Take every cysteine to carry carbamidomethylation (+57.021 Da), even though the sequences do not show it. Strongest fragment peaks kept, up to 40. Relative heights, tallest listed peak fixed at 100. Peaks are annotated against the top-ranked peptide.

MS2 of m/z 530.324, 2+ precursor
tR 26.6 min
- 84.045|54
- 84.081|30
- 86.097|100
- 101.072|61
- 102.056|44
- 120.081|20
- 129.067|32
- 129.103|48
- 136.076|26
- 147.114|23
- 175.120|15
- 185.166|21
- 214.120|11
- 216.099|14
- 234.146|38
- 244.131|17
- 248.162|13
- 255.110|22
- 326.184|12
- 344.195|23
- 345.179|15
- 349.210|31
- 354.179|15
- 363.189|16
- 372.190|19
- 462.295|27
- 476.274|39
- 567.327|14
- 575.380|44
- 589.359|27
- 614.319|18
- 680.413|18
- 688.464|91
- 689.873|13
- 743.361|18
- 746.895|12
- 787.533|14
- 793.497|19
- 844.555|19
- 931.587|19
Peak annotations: K-NH3 immonium at 84.081 | L/I immonium at 86.097 | a2 at 101.072 | b2 at 129.067 | y1-H2O at 129.103 | y1 at 147.114 | b3 at 216.099 | SGV internal at 244.131 | y2 at 248.162 | b4-H2O at 255.110 | a5 at 344.195 | y3 at 349.210 | b5-H2O at 354.179 | b5 at 372.190 | y4 at 462.295 | y5 at 575.380 | y6 at 688.464 | y7 at 787.533 | y8 at 844.555 | y9 at 931.587
Proposed peptides:
1. GASGVIIITTK (prob. 99%)
Modifications: none | Share of listed intensity explained: 60% | Cleavages seen: 9 of 10 | Precursor neutral mass: 1058.633 Da | Residues whose order the peaks leave open: G1-A2

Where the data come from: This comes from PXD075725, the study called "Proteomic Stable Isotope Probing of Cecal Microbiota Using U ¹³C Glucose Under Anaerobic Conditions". Recorded for this sample: organism: mouse cecal microbiota; treatment: 100% U-13C glucose labelling; medium: deoxygenated M9 medium with 0.3 g/L sodium thioglycolate; setting: anaerobic incubation. The protein sample was treated with trypsin for digestion. Acquired on Orbitrap Fusion Lumos with HCD.